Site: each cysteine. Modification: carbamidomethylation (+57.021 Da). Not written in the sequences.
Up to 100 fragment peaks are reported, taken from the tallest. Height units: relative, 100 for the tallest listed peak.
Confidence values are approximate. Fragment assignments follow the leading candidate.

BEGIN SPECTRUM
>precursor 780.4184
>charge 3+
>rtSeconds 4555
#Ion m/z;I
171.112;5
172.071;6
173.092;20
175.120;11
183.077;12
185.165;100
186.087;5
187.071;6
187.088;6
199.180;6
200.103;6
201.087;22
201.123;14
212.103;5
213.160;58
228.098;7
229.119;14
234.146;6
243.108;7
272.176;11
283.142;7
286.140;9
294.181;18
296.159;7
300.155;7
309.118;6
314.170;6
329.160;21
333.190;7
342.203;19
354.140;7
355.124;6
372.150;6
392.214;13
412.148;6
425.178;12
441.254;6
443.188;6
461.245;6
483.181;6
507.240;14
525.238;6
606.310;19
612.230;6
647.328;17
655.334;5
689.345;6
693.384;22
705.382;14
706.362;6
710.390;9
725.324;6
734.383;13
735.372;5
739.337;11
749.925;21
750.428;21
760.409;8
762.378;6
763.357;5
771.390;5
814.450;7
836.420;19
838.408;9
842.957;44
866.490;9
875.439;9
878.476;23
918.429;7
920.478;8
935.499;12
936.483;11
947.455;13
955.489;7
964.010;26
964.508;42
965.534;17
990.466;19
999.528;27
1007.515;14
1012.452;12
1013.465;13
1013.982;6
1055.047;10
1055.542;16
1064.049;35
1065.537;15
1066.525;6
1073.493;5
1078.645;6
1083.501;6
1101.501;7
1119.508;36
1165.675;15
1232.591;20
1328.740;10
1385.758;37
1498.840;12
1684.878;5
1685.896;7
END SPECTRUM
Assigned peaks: [(294.181, "y2"), (441.254, "y3"), (710.390, "y6"), (866.490, "y7"), (1078.645, "y9"), (1165.675, "y10"), (1328.740, "y11"), (1385.758, "y12"), (693.384, "y12^2"), (1498.840, "y13"), (749.925, "y13^2"), (814.450, "y14^2"), (842.957, "y15^2"), (878.476, "y16^2"), (935.499, "y17^2"), (964.010, "y18^2"), (999.528, "y19^2"), (1064.049, "y20^2"), (213.160, "b2"), (342.203, "b3"), (955.489, "y18-17^2"), (1055.047, "y20-18^2"), (1055.542, "y20-17^2"), (936.483, "b10-18"), (185.165, "a2"), (171.112, "internal IG"), (172.071, "internal GN"), (173.092, "internal TA"), (186.087, "internal NA"), (187.071, "internal GE"), (201.123, "internal SI"), (229.119, "internal VE"), (243.108, "internal AGN"), (300.155, "internal VEA"), (372.150, "internal EAGN"), (750.428, "y13^2 13C"), (964.508, "y18^2 13C")]
Candidate: LVEAGNAGEIGYSIVRPTAFFK
Match confidence: 0.99
Modified residues: none | Elemental formula: C108H167N27O31 | Intensity explained: 53% | Source protein: Divinyl chlorophyllide a 8-vinyl-reductase, chloroplastic (DVR, D7FPA5) | Location: 138-159 | Organism: Ectocarpus siliculosus | Residues the ladder does not order: L1-V2, I14-V15, P17-A19, F21-K22
Likely interfering peptide: EALMTTVHAM(+15.99)TATQMVVDGTSK (3+, m/z 780.04): b2 201.087, y2 234.146, b3 314.170, y4 392.214, y5 507.240, y6 606.310, y7 705.382, y8 836.420, b10 1101.501

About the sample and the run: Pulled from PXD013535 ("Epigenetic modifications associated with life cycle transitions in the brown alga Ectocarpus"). Derived from Ectocarpus siliculosus. The proteins underwent trypsin digestion. Tandem mass spectra were obtained on Q Exactive HF-X by means of HCD fragmentation.